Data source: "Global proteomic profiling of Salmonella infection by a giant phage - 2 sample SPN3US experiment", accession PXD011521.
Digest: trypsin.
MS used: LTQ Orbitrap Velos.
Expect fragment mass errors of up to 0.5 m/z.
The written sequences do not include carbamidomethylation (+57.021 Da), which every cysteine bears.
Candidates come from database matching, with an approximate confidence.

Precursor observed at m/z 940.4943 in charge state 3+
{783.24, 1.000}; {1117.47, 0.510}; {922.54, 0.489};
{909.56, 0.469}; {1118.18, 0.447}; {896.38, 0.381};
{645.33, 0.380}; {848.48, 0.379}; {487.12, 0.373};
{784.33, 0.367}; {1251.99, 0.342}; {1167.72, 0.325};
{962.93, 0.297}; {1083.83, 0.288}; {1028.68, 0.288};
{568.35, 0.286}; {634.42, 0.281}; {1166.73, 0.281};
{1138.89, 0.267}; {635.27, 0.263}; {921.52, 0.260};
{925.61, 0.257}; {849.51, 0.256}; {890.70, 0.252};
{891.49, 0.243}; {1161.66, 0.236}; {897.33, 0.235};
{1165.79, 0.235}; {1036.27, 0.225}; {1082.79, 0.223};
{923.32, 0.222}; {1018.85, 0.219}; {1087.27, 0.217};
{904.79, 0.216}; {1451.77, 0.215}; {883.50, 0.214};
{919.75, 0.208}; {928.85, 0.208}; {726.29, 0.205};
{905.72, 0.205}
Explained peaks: 726.29: y6, 783.24: y7 +G, 896.38: y8 +L, 1117.47: y21²⁺, 909.56: b10, 962.93: b20²⁺, 1018.85: b21²⁺ +L, 1251.99: b25²⁺, 568.35: b7-H2O, 1161.66: b24-H2O²⁺, 784.33: y7 iso1, 897.33: y8 iso1
Proposed sequence: AATAGTIPLIPGISTVSELMLGMDYGLK - tentative, 60%; alternatively other - tentative, 40%
Measured neutral mass: 2818.461 Da